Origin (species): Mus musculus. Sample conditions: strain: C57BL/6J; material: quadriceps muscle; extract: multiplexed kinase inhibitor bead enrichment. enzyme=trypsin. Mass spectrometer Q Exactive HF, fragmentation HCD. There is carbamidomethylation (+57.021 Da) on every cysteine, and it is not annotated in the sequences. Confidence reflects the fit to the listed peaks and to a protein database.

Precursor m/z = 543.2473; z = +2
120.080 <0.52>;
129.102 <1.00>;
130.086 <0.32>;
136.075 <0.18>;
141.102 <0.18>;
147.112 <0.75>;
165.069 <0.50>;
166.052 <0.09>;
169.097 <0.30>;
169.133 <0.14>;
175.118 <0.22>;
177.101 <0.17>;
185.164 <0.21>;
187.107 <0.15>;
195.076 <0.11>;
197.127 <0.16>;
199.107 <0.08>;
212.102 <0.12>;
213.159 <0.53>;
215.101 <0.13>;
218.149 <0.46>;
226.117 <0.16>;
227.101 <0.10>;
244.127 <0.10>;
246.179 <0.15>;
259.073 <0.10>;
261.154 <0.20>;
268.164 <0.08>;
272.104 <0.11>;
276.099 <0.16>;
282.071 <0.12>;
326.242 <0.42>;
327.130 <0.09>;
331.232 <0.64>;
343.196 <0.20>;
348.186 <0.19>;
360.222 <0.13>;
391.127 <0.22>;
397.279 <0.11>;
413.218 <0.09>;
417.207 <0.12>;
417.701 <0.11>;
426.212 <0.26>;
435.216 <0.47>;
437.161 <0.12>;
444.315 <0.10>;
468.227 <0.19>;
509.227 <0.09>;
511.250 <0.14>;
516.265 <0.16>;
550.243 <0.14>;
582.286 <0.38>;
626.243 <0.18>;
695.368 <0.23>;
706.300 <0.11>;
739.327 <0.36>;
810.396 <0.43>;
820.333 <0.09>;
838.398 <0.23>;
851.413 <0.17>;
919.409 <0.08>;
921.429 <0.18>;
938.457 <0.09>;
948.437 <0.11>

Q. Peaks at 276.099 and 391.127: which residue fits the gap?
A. They sit 115.028 apart, and that matches aspartate (D) (residue mass 115.027).

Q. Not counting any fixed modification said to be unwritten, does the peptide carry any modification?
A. Yes. Present: oxidation on M1.

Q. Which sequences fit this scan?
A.
1. M(+15.99)QDLFSSNK (99%)

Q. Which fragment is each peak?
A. [(147.112, "y1"), (261.154, "y2"), (348.186, "y3"), (435.216, "y4"), (582.286, "y5"), (695.368, "y6"), (810.396, "y7"), (938.457, "y8"), (276.099, "b2"), (391.127, "b3"), (129.102, "y1-18"), (130.086, "y1-17"), (244.127, "y2-17"), (417.207, "y4-18"), (921.429, "y8-17"), (212.102, "b2-64"), (259.073, "b2-17"), (327.130, "b3-64"), (511.250, "precursor-64^2+"), (120.080, "imm F")]

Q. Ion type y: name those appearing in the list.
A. y1, y2, y3, y4, y5, y6, y7 and y8.

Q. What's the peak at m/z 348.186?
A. m/z: 348.186 | Ion: y3 | Description: the last 3 residues (SNK), charge 1+

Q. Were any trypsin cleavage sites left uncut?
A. Missed cleavages: none.

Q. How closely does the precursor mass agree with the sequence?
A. From the calculated m/z, 543.2502, an error of -5.4 ppm follows.